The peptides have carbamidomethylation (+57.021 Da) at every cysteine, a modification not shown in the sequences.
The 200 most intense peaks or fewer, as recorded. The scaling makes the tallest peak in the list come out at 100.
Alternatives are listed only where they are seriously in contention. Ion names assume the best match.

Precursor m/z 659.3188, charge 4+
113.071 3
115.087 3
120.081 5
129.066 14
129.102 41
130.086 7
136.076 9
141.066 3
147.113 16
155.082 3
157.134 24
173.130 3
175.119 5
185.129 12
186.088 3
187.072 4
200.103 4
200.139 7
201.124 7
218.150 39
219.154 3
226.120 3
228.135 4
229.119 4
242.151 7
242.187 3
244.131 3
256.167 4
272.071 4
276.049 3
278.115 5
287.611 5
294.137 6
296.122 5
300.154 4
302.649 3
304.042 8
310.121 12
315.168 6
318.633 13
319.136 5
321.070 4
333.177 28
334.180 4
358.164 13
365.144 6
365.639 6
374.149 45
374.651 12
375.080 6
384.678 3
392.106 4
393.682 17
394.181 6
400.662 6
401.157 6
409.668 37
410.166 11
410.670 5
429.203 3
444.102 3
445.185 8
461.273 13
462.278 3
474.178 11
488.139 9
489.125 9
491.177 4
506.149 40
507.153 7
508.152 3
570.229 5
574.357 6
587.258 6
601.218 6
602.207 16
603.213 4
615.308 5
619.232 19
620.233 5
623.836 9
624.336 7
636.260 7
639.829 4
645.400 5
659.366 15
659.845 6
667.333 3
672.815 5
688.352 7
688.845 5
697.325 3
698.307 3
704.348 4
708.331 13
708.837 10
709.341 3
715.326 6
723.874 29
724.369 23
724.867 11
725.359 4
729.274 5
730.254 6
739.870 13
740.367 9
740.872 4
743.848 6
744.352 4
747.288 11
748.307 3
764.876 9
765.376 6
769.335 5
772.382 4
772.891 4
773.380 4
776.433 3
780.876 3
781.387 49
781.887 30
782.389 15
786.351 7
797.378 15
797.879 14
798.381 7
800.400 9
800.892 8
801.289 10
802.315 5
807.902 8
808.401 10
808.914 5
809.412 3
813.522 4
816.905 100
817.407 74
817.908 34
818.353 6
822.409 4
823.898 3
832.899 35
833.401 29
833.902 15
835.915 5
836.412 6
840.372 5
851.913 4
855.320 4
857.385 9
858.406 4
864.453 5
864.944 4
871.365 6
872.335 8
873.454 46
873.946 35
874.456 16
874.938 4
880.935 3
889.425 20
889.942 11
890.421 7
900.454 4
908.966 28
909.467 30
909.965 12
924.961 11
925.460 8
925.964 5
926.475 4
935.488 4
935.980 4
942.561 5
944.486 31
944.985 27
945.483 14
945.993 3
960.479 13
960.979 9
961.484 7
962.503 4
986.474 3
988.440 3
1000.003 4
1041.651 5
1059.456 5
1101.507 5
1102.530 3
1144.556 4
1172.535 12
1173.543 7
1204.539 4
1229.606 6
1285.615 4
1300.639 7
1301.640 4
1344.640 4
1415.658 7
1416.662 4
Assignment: not identified
Precursor neutral mass: 2633.246 Da

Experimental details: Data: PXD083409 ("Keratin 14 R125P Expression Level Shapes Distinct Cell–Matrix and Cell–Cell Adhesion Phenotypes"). Taxonomy: Homo sapiens. The study asks how the expression level of the dominant keratin 14 R125P mutation, which causes epidermolysis bullosa simplex, reshapes the adhesome and matrisome. Integrin adhesion complexes were isolated from isogenic human keratinocyte lines expressing defined ratios of wild-type and mutant K14 and quantified by label-free spectral-count proteomics. Recorded for this sample: material: integrin adhesion complexes from keratinocytes; time: 72 h culture; extract: DTBP-crosslinked integrin adhesion complex isolation, in-gel trypsin digestion. Peptides were generated by digestion with trypsin. Acquisition instrument: Q Exactive HF.